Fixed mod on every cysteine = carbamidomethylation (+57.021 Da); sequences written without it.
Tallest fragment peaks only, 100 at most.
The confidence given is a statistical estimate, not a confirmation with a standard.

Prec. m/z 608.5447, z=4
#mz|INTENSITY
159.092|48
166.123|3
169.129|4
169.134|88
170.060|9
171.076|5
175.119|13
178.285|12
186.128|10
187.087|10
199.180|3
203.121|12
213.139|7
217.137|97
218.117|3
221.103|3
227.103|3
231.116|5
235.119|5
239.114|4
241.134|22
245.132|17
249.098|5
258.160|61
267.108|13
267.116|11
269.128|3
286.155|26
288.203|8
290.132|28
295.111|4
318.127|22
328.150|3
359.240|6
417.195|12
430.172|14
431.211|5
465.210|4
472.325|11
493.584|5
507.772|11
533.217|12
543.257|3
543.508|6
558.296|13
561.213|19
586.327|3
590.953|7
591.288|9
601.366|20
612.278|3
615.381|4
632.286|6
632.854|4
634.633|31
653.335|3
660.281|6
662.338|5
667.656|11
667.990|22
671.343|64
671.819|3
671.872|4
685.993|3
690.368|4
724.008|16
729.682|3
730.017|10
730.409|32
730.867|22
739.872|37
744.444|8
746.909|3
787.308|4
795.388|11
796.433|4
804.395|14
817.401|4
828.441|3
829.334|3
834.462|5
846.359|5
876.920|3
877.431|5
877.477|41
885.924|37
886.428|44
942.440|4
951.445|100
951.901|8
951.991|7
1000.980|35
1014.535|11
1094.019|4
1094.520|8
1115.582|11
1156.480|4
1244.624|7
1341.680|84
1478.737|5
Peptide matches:
* IMWVMYEHPETHFEELALR 0.99
Elemental formula: C112H163N27O30S2 | Bond coverage: 17 of 18 | Organism: Escherichia coli | Measured neutral mass: 2430.150 Da | Residues whose order the peaks leave open: I1-M2
Explained peaks: 159.092 -> Imm-W, 175.119 -> y(1), 203.121 -> VM-CO internal, 217.137 -> a(2), 221.103 -> TH-H2O internal, 227.103 -> PE internal, 231.116 -> VM internal, 235.119 -> HP internal, 239.114 -> TH internal, 245.132 -> b(2), 249.098 -> EH-H2O internal, 258.160 -> WV-CO internal, 267.108 -> EH internal, 267.116 -> MY-CO internal, 286.155 -> WV internal, 288.203 -> y(2), 290.132 -> MW-CO internal, 295.111 -> MY internal, 318.127 -> MW internal, 328.150 -> PET internal, 359.240 -> y(3), 417.195 -> MWV internal, 430.172 -> YEH internal, 431.211 -> b(3), 465.210 -> HPET internal, 472.325 -> y(4), 493.584 -> y(12) 3+, 507.772 -> y(8) 2+, 558.296 -> y(9) 2+, 561.213 -> MYEH internal, 590.953 -> y(14) 3+, 591.288 -> y(14) 3+ isotope, 601.366 -> y(5), 612.278 -> PETHF internal, 634.633 -> y(15) 3+, 662.338 -> y(11)-H2O 2+, 667.656 -> y(16) 3+, 667.990 -> y(16) 3+ isotope, 671.343 -> y(11) 2+, 729.682 -> y(17) 3+, 730.409 -> y(6), 730.867 -> y(12)-H2O 2+, 739.872 -> y(12) 2+, 795.388 -> y(13)-H2O 2+, 804.395 -> y(13) 2+, 876.920 -> y(14)-H2O 2+, 877.477 -> y(7), 885.924 -> y(14) 2+, 886.428 -> y(14) 2+ isotope, 942.440 -> y(15)-H2O 2+, 951.445 -> y(15) 2+, 1000.980 -> y(16) 2+, 1014.535 -> y(8), 1094.019 -> y(17) 2+, 1094.520 -> y(17) 2+ isotope, 1115.582 -> y(9), 1244.624 -> y(10), 1341.680 -> y(11), 1478.737 -> y(12)

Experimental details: The sample derives from Escherichia coli. The study develops and validates false-discovery-rate estimation for protein-protein interactions identified by crosslinking mass spectrometry in E. coli. In this dataset, complexes affinity-purified from E. coli K12 strains with endogenously SPA-tagged RpoB, NusG or YacL were crosslinked with the photoactivatable crosslinker sulfo-SDA. Crosslinked peptides were separated by size exclusion and acquired per fraction in duplicate injections to map the binding site of YacL on RNA polymerase. The sample: run type: fraction series; strain: K12; material: affinity pull-down eluate from cell lysate; genotype: SPA-tagged nusG; treatment: anti-FLAG pull-down, bait NusG; extract: sulfo-SDA crosslinked tryptic peptides, peptide size exclusion fraction; fraction: SEC fraction 08. Digestion of the proteins employed trypsin. The mass spectrometer was Orbitrap Fusion Lumos.